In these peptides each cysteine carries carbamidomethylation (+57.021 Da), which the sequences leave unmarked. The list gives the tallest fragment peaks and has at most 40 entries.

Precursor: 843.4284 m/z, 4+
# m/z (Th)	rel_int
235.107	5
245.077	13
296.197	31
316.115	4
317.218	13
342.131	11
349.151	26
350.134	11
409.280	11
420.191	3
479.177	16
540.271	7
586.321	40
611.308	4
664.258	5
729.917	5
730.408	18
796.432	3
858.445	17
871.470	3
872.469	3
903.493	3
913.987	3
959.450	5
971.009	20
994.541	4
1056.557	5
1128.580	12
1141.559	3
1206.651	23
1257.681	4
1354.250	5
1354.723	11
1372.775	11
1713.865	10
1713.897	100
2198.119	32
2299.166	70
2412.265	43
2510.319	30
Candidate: GQYADEPVVLTEQNIPEDLRQNFKPGDAVK 90%
Precursor error: +0.1 ppm
Explained intensity: 78%
Bond coverage: 12 of 29
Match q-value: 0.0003
Source protein: Uncharacterized protein (NVIE_026610, A0A060HP96)
Protein positions: 112-141
Species: Nitrososphaera viennensis
Measured neutral mass: 3369.684 Da
Peak identities:
* 235.107 = int YA
* 245.077 = int DE
* 296.197 = int PVV
* 316.115 = int ADE
* 317.218 = y3
* 342.131 = int DEP
* 349.151 = b3
* 350.134 = int YAD
* 409.280 = int PVVL
* 420.191 = b4
* 479.177 = int YADE
* 586.321 = y6
* 664.258 = b6
* 913.987 = y16 2+
* 959.450 = b9
* 971.009 = y17 2+
* 1141.559 = y20-NH3 2+
* 1206.651 = y21 2+
* 1354.250 = y24 2+
* 1372.775 = y12
* 1713.897 = y15
* 2198.119 = y19
* 2299.166 = y20
* 2412.265 = y21

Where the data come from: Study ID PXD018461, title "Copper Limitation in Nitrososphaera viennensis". organism=Nitrososphaera viennensis EN76. Recorded for this sample: strain: EN76; material: cells; treatment: copper limitation (TETA chelator); time: 13 days; extract: TRIzol protein extract. The enzyme used for digestion was trypsin. Mass spectrometer used: Q Exactive Plus. Peaks come from MaxQuant's processed lists, in which most multiply charged fragments are given as 1+.